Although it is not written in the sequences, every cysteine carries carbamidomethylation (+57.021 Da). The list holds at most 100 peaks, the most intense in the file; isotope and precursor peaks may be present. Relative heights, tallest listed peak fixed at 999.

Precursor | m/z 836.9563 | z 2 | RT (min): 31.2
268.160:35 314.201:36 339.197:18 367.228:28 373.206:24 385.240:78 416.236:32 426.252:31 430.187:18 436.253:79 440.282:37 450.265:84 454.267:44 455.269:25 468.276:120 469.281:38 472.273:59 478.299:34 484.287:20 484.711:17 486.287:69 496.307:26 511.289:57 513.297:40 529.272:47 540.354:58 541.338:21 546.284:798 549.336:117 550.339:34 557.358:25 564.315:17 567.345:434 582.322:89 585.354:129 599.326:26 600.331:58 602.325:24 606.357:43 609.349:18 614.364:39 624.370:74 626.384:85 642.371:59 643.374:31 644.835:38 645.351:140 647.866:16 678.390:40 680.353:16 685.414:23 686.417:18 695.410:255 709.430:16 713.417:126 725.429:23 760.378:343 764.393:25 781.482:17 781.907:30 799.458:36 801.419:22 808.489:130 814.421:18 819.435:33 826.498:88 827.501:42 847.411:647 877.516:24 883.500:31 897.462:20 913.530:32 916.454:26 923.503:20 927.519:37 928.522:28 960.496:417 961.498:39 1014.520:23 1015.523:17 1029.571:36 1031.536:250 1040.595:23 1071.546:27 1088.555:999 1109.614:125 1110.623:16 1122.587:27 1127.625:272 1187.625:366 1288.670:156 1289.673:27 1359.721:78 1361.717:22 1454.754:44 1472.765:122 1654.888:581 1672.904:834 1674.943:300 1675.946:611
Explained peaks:
- y5, 546.284
- y6 +V, 645.351
- y7 +D, 760.378
- y8 +S, 847.411
- y9 +L, 960.496
- y10 +A, 1031.536
- y11 +G, 1088.555
- y12 +V, 1187.625
- y13 +T, 1288.670
- y13²⁺, 644.835
- y14 +A, 1359.721
- y14²⁺, 680.353
- y15 +I, 1472.765
- b3 +ISI, 314.201
- b4 +A, 385.240
- b5 +T, 486.287
- b6 +V, 585.354
- b7 +G, 642.371
- b8 +A, 713.417
- b9 +L, 826.498
- b10 +S, 913.530
- b12 +DV, 1127.625
- y10-NH3, 1014.520
- y15-H2O, 1454.754
- b4-H2O, 367.228
- b5-H2O, 468.276
- b6-H2O, 567.345
- b7-H2O, 624.370
- b8-H2O, 695.410
- b9-H2O, 808.489
- b12-H2O, 1109.614
- parent, 1672.904
- int(SIAT), 373.206
- b5-H2O iso1, 469.281
- b7 iso1, 643.374
- b9 iso1, 827.501
- y9 iso1, 961.498
- y10-NH3 iso1, 1015.523
- b12-H2O iso1, 1110.623
- y13 iso1, 1289.673
Sequences that fit: {"ISIATVGALSDVPSNTK": "99%"}
Modified residues: none; Calculated mass: 1671.9043 Da; Explained intensity: 68%; Bonds covered: 11 of 16; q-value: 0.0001; Protein match: Uncharacterized protein (PDIGIT_LOCUS3147, A0A9W4XM44); Protein positions: 423-439; Measured neutral mass: 1671.898 Da; Order taken from the database: I1-S2, P13-K17

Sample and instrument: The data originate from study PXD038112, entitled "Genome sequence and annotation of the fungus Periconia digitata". The sample analysed here came from Periconia digitata. Conditions of this sample: strain: Y3 (CNCM I-4278); material: mycelium. Enzyme: trypsin. The experiment used timsTOF Pro as its mass spectrometer.